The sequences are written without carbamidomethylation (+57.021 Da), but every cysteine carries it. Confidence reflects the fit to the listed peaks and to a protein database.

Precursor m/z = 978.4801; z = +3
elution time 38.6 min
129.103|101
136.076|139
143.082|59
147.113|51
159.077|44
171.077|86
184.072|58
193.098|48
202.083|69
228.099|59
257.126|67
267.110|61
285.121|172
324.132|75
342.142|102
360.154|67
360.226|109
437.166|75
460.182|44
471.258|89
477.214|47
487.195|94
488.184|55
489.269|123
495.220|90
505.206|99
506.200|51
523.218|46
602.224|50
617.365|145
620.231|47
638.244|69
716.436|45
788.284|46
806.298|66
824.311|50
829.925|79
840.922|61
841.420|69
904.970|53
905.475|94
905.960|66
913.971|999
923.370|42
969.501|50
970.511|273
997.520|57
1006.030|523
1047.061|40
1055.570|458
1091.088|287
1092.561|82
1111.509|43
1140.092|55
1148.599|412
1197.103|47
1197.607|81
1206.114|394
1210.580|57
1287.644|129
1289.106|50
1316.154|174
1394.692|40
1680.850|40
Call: GGSTGYDN[+0.9840]AVALPAGGRGDEEELVKENVK
Confidence: 99%
Chemical formula: C123H197N35O48; Theoretical neutral mass: 2932.4050 Da; Bond coverage: 16 of 28; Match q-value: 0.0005; From protein: Oxygen-evolving enhancer protein 1-1, chloroplastic (PSBO1, P23321); Residues: 248-276; Observed mass: 2932.418 Da; Residues whose order the peaks leave open: G1-S3, P13-A14, G15-L23, N27-V28
Marked peaks: 147.113 [y1+]; 360.226 [y3+]; 489.269 [y4+]; 617.365 [y5+]; 716.436 [y6+]; 829.925 [y15++]; 913.971 [y17++]; 970.511 [y18++]; 1006.030 [y19++]; 1055.570 [y20++]; 1091.088 [y21++]; 1148.599 [y22++]; 1206.114 [y23++]; 1287.644 [y24++]; 1316.154 [y25++]; 202.083 [b3+]; 360.154 [b5+]; 523.218 [b6+]; 638.244 [b7+]; 824.311 [b9+]; 129.103 [y1-H2O+]; 471.258 [y4-H2O+]; 904.970 [y17-H2O++]; 997.520 [y19-NH3++]; 1047.061 [y20-NH3++]; 1140.092 [y22-NH3++]; 1197.103 [y23-H2O++]; 1197.607 [y23-NH3++]; 184.072 [b3-H2O+]; 285.121 [b4-H2O+]; 342.142 [b5-H2O+]; 505.206 [b6-H2O+]; 620.231 [b7-H2O+]; 806.298 [b9-H2O+]; 495.220 [a6+]; 159.077 [int TG]; 437.166 [int TGYD]; 136.076 [Y immonium]; 905.475 [y17-H2O++ isotope]

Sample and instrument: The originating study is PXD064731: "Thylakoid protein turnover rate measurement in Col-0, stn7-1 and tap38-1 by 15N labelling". Organism(s): Arabidopsis thaliana. Thylakoid proteins reduced (TCEP), alkylated (iodoacetamide), trypsin in-solution digest, C18 desalting; nano-LC (Ultimate 3000, PepMap C18) on Orbitrap Exploris 240 with a long acetonitrile gradient; 15N metabolic labelling for turnover. Recorded for this sample: strain: Col-0; genotype: wild type; treatment: 15N metabolic labelling. Digestion enzyme: trypsin. Peptides were fragmented with HCD and the spectra were recorded on Orbitrap Exploris 240.